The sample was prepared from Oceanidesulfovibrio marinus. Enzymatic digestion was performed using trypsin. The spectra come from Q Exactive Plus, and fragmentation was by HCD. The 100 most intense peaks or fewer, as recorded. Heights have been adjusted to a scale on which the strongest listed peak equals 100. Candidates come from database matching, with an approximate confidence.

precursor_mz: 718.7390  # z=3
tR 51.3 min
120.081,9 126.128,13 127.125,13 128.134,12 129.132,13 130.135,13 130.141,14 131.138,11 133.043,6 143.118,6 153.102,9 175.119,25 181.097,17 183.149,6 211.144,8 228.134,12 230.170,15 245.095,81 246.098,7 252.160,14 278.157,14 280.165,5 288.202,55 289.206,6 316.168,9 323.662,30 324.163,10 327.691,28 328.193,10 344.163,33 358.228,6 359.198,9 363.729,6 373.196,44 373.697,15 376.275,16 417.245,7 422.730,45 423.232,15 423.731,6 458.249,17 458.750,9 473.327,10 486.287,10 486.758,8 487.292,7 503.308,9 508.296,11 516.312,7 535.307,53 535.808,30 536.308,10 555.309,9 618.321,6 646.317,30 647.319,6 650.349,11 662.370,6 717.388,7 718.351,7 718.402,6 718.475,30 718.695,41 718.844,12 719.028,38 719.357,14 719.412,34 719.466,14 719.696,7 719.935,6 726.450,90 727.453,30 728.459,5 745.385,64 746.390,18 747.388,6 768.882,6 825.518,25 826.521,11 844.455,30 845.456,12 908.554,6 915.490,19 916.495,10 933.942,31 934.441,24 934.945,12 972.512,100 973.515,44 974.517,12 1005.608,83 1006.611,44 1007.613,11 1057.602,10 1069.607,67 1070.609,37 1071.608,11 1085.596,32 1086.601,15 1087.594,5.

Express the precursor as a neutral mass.
Mass (neutral) 2153.195 Da, computed as (m/z − 1.00728) × 3.

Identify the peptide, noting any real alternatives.
(tmt)-QQC(cam)VVAGLPM(ox)VPIVLER
Estimated confidence: 99%

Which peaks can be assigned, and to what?
126.128	reporter
127.125	reporter
128.134	reporter
129.132	reporter
130.135	reporter
130.141	reporter
131.138	reporter
133.043	immonium C(cam)
175.119	y1
183.149	internal LP-CO
211.144	internal LP
228.134	internal VAG
230.170	intact tag
245.095	internal PM(ox)
246.098	internal PM(ox) iso1
344.163	internal PM(ox)V
358.228	b1
363.729	y6++
417.245	y3
486.287	b2
487.292	b2 iso1
503.308	y9-CH4SO++
516.312	y4
535.307	y9++
535.808	y9++ iso1
536.308	y9++ iso2
618.321	a3
646.317	b3
647.319	b3 iso1
717.388	a4
726.450	y6
727.453	y6 iso1
728.459	y6 iso2
745.385	b4
746.390	b4 iso1
747.388	b4 iso2
825.518	y7
826.521	y7 iso1
844.455	b5
845.456	b5 iso1
908.554	y8-CH4SO
915.490	b6
916.495	b6 iso1
972.512	b7
973.515	b7 iso1
974.517	b7 iso2
1005.608	y9-CH4SO
1006.611	y9-CH4SO iso1
1007.613	y9-CH4SO iso2
1057.602	a8
1069.607	y9
1070.609	y9 iso1
1071.608	y9 iso2
1085.596	b8
1086.601	b8 iso1

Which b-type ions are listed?
b1, b2, b3, b4, b5, b6, b7 and b8.

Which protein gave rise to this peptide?
nicotinate-nucleotide diphosphorylase (carboxylating) (nadC, A0ABX6ND01), residues 55 to 71.

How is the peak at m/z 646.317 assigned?
m/z 646.317 is assigned as b3, that is, the first 3 residues (QQC), charge 1+.